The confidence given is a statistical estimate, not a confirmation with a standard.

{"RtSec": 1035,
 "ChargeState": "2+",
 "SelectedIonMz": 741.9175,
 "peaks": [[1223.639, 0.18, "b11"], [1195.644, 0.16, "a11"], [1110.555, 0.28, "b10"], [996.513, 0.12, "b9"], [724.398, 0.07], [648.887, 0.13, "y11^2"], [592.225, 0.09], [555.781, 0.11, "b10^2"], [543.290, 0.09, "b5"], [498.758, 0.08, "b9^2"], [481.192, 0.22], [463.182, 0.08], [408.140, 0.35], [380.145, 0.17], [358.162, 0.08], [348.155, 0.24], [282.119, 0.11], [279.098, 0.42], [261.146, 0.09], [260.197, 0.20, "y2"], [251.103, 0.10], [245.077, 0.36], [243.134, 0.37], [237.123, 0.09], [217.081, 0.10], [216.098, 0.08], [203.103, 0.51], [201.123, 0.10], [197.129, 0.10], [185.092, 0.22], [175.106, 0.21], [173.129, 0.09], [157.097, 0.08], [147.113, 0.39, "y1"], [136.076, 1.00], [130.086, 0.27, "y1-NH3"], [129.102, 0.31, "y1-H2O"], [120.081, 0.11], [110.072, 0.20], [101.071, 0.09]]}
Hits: {"ADSLRPINENIIK": "99%"}
Mods: none | Elemental formula: C64H111N19O21 | Monoisotopic mass: 1481.8202 Da | Precursor mass error: +0.2 ppm | Intensity explained: 29% | Precursor neutral mass: 1481.820 Da

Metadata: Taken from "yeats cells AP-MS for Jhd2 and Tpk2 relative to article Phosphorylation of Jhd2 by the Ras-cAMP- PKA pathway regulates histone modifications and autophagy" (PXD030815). Sample origin: Saccharomyces cerevisiae. Sample details: material: affinity-purified protein complexes from cell lysate; medium: YPD rich medium; time: grown to OD600 1.0; extract: anti-FLAG or IgG bead affinity purification, on-bead trypsin digest. Digested with trypsin. Measured on Q Exactive HF (HCD).